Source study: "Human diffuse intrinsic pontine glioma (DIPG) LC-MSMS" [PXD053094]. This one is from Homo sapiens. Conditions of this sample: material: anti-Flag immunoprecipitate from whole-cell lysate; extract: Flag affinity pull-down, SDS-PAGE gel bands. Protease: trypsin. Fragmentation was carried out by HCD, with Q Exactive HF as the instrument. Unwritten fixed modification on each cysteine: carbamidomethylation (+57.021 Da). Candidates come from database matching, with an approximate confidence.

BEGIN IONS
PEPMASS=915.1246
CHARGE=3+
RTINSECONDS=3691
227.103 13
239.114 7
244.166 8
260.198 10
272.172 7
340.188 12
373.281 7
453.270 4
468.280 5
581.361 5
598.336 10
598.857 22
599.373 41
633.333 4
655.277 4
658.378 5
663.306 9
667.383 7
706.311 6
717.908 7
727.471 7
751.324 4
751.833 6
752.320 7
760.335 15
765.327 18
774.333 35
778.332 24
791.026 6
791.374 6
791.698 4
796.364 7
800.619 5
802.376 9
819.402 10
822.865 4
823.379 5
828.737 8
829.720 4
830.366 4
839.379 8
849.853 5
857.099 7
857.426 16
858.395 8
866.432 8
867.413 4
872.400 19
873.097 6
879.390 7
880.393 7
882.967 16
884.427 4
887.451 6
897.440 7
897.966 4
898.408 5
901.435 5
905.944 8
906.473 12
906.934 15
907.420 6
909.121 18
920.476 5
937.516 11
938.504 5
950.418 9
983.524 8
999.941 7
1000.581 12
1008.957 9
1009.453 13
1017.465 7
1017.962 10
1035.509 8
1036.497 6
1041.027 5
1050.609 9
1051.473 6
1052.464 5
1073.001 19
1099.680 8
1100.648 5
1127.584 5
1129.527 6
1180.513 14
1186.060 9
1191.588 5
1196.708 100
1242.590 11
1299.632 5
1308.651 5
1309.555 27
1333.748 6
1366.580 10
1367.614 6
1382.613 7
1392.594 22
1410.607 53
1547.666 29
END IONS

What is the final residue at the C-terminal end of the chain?
It is lysine (K).

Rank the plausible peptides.
VYREDDTATEETHPVSWKPEIIK, almost certain, 99%

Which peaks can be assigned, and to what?
| m/z | ion |
|---|---|
| 260.198 | y2 |
| 373.281 | y3 |
| 599.373 | y5 |
| 727.471 | y6 |
| 1000.581 | y8 |
| 1196.708 | y10 |
| 598.857 | y10^2+ |
| 1333.748 | y11 |
| 667.383 | y11^2+ |
| 717.908 | y12^2+ |
| 983.524 | y17^2+ |
| 1041.027 | y18^2+ |
| 663.306 | b5 |
| 778.332 | b6 |
| 879.390 | b7 |
| 950.418 | b8 |
| 1051.473 | b9 |
| 1180.513 | b10 |
| 1309.555 | b11 |
| 655.277 | b11^2+ |
| 1410.607 | b12 |
| 1547.666 | b13 |
| 774.333 | b13^2+ |
| 822.865 | b14^2+ |
| 872.400 | b15^2+ |
| 1008.957 | b17^2+ |
| 1073.001 | b18^2+ |
| 1186.060 | b20^2+ |
| 1242.590 | b21^2+ |
| 581.361 | y5-H2O |
| 658.378 | y11-H2O^2+ |
| 760.335 | b6-H2O |
| 1392.594 | b12-H2O |
| 765.327 | b13-H2O^2+ |
| 999.941 | b17-H2O^2+ |
| 1382.613 | a12 |
| 909.121 | p-H2O^3+ |
| 227.103 | int PE |
| 239.114 | int TH |
| 340.188 | int PEI |
| 453.270 | int PEII |
| 468.280 | int KPEI |
| 598.336 | int PVSWK |
| 880.393 | b7 isotope |
| 1009.453 | b17^2+ isotope |

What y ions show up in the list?
y2, y3, y5, y6, y8, y10, y11, y12, y17 and y18.

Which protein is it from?
Pleiotropic regulator 1 (PLRG1, O43660), residues 488 to 510.

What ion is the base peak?
At m/z 1196.708: y10, corresponding to the last 10 residues (PVSWKPEIIK), charge 1+.

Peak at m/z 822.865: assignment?
m/z: 822.865 | Ion: b14^2+ | Description: the first 14 residues (VYREDDTATEETHP), charge 2+